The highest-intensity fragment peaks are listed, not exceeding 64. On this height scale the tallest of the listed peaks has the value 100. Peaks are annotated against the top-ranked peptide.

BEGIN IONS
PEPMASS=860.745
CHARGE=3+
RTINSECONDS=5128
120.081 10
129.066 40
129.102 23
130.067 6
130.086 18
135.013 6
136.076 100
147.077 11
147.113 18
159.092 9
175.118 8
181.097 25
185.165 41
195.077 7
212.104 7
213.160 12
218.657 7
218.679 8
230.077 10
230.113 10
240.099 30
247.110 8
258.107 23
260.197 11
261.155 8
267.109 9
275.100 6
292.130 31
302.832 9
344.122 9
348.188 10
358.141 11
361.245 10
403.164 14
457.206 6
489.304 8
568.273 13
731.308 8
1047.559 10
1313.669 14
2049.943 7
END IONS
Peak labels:
m/z 147.11: y1+
m/z 260.20: y2+
m/z 361.25: y3+
m/z 489.30: y5+
m/z 1047.56: y10+
m/z 1313.67: y12+
m/z 258.11: b2+
m/z 129.10: y1-H2O+
m/z 130.09: y1-NH3+
m/z 240.10: b2-H2O+
m/z 403.16: b3-H2O+
m/z 230.11: a2+
m/z 129.07: int. GA
m/z 185.17: int. LV-CO
m/z 213.16: int. LV
m/z 230.08: int. ND
m/z 267.11: int. HE
m/z 292.13: int. QY
m/z 344.12: int. NDN
m/z 457.21: int. NDNL
m/z 136.08: imm(Y)
Peptide call: EQYQYNDNLVHESLETQGATIK (0.90)
Modified residues: none
Calculated mass: 2579.2140 Da
Intensity explained: 71%
Bond coverage: 7 of 21
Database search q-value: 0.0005
Protein match: Lipopolysaccharide core biosynthesis glycosyl transferase (waaE, B4F0X8)
Protein positions: 140-161
Measured neutral mass: 2579.213 Da

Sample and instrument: Species in the dataset: Candida albicans and Proteus mirabilis HI4320. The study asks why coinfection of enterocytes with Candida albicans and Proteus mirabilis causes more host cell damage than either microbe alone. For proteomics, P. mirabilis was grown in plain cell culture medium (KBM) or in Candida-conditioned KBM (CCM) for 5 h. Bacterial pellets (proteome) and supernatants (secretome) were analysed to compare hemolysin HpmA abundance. Sample details: strain: HI4320; medium: KBM cell culture medium; treatment: none (unconditioned medium); time: 5 h. Digested with trypsin. Mass spectrometer: Q Exactive HF.